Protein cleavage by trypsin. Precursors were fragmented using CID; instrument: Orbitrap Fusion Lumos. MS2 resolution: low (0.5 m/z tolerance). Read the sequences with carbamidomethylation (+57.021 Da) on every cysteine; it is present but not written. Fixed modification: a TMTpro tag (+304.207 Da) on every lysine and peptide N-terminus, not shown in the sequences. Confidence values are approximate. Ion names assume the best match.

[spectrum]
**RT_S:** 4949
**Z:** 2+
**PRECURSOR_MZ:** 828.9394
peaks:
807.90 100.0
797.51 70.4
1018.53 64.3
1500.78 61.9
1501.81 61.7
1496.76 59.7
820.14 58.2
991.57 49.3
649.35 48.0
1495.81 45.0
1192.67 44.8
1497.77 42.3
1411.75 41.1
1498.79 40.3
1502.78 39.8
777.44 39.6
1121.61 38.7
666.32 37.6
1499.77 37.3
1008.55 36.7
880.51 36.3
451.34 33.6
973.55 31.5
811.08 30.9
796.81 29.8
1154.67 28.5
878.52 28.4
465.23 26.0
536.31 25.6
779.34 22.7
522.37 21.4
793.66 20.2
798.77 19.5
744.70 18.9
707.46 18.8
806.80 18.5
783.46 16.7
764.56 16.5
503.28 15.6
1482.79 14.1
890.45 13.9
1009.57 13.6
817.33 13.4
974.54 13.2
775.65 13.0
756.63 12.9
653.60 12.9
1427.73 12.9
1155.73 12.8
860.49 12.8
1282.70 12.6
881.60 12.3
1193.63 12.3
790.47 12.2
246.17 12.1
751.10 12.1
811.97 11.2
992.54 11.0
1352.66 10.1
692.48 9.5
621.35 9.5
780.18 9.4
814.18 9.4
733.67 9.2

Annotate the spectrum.
y2 (246.17); y5 (503.28); y6 (666.32); y7 (779.34); y8 (880.51); y9 (1008.55); y10 (1121.61); y11 (1192.67); b1 (465.23); b2 (536.31); b3 (649.35); b4 (777.44); b5 (878.52); b6 (991.57); b7 (1154.67); b9 (1282.70); b10 (1411.75); b11 (1482.79); b5-H2O (860.49); b6-H2O (973.55); a3 (621.35); prec-H2O++ (820.14); y7 M+1 (780.18); y8 M+1 (881.60); b6 M+1 (992.54); y9 M+1 (1009.57); b7 M+1 (1155.73)

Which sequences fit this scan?
CALQTIYGAEAR (99%)

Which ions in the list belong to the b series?
b1, b2, b3, b4, b5, b6, b7, b9, b10 and b11.

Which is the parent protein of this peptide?
Succinate dehydrogenase [ubiquinone] flavoprotein subunit, mitochondrial (Sdha, Q920L2), residues 566 to 577.

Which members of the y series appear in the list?
y2, y5, y6, y7, y8, y9, y10 and y11.